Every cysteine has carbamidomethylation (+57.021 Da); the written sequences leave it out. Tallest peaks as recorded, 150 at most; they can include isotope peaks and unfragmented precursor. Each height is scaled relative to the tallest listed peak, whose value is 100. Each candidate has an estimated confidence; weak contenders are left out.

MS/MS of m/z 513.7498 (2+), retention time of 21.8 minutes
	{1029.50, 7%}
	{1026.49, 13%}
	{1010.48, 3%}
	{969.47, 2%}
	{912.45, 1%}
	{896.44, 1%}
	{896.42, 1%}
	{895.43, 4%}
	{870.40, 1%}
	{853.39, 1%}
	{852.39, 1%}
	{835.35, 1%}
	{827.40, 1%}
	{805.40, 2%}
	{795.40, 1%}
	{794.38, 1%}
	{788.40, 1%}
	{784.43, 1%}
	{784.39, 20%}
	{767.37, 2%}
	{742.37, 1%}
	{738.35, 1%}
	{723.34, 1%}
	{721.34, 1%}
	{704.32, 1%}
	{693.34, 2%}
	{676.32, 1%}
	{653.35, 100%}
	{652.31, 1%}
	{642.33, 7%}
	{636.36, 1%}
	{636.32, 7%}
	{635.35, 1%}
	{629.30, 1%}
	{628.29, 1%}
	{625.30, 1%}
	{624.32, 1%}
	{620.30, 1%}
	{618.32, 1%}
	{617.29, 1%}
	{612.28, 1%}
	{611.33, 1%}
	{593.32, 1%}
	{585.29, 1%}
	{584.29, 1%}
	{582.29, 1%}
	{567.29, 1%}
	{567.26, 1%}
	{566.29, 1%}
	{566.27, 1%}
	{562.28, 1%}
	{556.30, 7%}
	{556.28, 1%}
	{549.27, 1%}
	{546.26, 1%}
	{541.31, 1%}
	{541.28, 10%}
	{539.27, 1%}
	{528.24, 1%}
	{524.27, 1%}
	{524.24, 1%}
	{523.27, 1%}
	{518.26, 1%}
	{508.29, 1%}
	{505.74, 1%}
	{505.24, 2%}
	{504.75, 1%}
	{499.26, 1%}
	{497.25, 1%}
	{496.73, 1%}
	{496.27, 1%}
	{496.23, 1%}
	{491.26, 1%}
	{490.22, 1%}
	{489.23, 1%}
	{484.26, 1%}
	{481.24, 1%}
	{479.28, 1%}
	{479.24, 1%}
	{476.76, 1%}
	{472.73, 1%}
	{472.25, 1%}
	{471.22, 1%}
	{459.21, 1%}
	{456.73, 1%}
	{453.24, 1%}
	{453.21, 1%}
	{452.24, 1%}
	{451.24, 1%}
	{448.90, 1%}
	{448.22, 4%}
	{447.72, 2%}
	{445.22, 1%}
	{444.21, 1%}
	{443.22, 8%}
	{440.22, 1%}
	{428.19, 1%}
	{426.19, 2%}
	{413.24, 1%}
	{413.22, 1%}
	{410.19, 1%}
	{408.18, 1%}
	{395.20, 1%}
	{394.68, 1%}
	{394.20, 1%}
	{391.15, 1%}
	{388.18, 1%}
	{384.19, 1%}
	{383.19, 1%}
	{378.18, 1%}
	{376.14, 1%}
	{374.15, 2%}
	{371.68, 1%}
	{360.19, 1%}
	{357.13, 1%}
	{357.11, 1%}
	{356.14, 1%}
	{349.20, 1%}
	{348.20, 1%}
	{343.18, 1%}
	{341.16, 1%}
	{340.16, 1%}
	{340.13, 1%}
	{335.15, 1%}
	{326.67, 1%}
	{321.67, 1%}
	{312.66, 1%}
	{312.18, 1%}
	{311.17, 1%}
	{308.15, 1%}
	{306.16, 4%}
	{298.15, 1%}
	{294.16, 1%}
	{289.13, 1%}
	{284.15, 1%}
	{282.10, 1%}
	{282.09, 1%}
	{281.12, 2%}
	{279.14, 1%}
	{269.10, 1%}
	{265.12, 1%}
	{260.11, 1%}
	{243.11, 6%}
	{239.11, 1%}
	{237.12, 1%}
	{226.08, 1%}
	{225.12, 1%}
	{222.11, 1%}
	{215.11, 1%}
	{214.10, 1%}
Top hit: GGQMPLHMR
Match confidence: confident
Modified residues: none | Molecular formula: C42H71N15O11S2 | Intensity explained: 71% | Bond coverage: 8 of 8 | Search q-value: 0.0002 | Protein: Large ribosomal subunit protein uL15 (rplO, B8H4F3) | Protein positions: 52-60 | Taxon: Caulobacter vibrioides | Measured neutral mass: 1025.485 Da | Cleavage: one end was not made by the enzyme | Stretches of unproven order: none
Identified fragments: 306.16 is y2, 443.22 is y3, 556.30 is y4, 653.35 is y5, 784.39 is y6, 912.45 is y7, 456.73 is y7++, 969.47 is y8, 243.11 is b3, 374.15 is b4, 584.29 is b6, 721.34 is b7, 852.39 is b8, 289.13 is y2-NH3, 426.19 is y3-NH3, 539.27 is y4-NH3, 636.32 is y5-NH3, 767.37 is y6-NH3, 895.43 is y7-NH3, 448.22 is y7-NH3++, 226.08 is b3-NH3, 356.14 is b4-H2O, 357.13 is b4-NH3, 566.27 is b6-H2O, 567.26 is b6-NH3, 704.32 is b7-NH3, 835.35 is b8-NH3, 504.75 is parent-H2O++, 505.24 is parent-NH3++, 1026.49 is parent, 260.11 is internal QM, 269.10 is internal HM, 348.20 is internal PLH, 479.24 is internal MPLH, 505.74 is parent-NH3++ isotope, 585.29 is b6 isotope, 853.39 is b8 isotope, 896.42 is y7-NH3 isotope, 896.44 is y7-NH3 isotope

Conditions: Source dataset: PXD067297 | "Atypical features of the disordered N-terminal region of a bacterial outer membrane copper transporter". The analysed material came from Caulobacter vibrioides NA1000. Sample conditions: strain: NA1000; medium: PYE. The protease used was trypsin. The peptides were measured on timsTOF Pro.